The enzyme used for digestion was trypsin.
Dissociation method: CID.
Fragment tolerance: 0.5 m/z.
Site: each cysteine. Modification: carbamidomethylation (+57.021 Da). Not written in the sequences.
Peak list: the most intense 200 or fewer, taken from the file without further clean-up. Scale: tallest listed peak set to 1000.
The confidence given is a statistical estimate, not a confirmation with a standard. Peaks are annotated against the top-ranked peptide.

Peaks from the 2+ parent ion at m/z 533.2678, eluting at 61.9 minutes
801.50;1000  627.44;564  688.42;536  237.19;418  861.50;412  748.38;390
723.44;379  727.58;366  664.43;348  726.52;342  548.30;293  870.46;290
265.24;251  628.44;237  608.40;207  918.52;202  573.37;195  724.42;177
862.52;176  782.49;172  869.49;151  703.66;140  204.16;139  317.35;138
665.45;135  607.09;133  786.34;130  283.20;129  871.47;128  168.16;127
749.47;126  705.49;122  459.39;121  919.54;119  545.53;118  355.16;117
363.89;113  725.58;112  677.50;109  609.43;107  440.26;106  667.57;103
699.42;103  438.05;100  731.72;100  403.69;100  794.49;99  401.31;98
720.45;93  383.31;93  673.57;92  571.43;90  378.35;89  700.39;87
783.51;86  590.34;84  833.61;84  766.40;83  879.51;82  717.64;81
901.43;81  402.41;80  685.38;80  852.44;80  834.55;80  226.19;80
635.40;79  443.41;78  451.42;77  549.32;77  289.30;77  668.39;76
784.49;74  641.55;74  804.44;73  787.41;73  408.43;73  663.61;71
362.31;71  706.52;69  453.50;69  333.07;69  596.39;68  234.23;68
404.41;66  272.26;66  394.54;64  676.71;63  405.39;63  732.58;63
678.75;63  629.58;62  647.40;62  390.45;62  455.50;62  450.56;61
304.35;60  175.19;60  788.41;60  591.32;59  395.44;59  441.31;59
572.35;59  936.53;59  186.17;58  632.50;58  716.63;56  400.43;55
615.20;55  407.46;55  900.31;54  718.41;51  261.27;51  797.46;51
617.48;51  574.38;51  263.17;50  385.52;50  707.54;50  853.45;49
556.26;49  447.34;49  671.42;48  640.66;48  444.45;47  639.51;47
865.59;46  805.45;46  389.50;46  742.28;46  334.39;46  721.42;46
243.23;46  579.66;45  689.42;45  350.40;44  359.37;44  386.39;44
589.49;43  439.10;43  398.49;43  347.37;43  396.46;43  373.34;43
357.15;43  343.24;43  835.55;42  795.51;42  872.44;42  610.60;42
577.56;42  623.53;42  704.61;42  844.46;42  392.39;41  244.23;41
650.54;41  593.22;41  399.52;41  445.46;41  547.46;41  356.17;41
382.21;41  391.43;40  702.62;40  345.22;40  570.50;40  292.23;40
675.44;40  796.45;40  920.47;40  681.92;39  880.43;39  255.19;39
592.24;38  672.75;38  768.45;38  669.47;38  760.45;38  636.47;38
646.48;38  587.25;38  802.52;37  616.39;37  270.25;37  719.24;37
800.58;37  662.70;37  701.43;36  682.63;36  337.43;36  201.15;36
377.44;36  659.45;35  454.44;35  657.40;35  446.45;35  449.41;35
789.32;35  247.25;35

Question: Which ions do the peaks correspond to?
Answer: 175.19 y1 +R, 289.30 y2 +N, 459.39 y4 +GI, 573.37 y5 +N, 688.42 y6 +D, 801.50 y7 +L, 401.31 y7^2+, 265.24 b2 +TY, 378.35 b3 +L, 664.43 b6 +DNG, 590.34 b5-NH3, 760.45 b7-NH3, 237.19 a2, 574.38 y5 iso1, 665.45 b6 iso1, 689.42 y6 iso1, 802.52 y7 iso1

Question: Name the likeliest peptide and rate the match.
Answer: TYLDNGINR (almost certain, 99%)

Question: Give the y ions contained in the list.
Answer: y1, y2, y4, y5, y6 and y7.

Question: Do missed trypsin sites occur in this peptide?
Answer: Missed sites: 0.